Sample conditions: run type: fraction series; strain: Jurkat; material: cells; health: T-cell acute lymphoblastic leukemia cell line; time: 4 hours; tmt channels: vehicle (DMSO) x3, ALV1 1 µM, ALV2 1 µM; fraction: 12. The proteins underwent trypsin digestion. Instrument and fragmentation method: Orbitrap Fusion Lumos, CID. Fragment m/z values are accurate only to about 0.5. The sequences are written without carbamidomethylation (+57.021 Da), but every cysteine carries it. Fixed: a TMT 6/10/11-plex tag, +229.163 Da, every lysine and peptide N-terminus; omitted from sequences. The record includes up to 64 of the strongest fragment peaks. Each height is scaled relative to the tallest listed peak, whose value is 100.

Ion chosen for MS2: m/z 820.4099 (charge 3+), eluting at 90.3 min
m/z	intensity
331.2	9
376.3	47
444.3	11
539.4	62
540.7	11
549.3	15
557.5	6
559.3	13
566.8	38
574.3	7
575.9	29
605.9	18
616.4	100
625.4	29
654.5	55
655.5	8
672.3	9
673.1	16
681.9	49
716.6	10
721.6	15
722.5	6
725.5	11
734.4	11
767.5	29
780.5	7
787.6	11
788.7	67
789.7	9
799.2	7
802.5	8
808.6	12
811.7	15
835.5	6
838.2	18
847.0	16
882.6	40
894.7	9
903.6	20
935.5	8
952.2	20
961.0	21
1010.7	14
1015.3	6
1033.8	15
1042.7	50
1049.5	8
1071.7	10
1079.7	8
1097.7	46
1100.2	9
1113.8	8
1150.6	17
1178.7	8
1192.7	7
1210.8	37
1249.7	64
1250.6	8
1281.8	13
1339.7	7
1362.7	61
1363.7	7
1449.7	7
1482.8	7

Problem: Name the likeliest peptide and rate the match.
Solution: NETCSNNTVISQDLDYK
ID confidence: secure, 99%

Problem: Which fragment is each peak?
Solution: y1 376.3; y2 539.4; y7++ 549.3; b3-NH3 557.5; b8-H2O++ 566.8; b3 574.3; b8++ 575.9; y8++ 605.9; b9-H2O++ 616.4; b9++ 625.4; y3 654.5; b10-H2O++ 673.1; b10++ 681.9; b11-H2O++ 716.6; b11++ 725.5; b4 734.4; y4 767.5; b12-H2O++ 780.5; b13-H2O++ 838.2; b13++ 847.0; y5 882.6; b14-H2O++ 894.7; b14++ 903.6; b6 935.5; b15-H2O++ 952.2; b15++ 961.0; y6 1010.7; b16-H2O++ 1033.8; b16++ 1042.7; b7 1049.5; y7-H2O 1079.7; y7 1097.7; b8 1150.6; y8-H2O 1192.7; y8 1210.8; b9 1249.7; b9 isotope 1250.6; b10 1362.7; b10 isotope 1363.7; b11 1449.7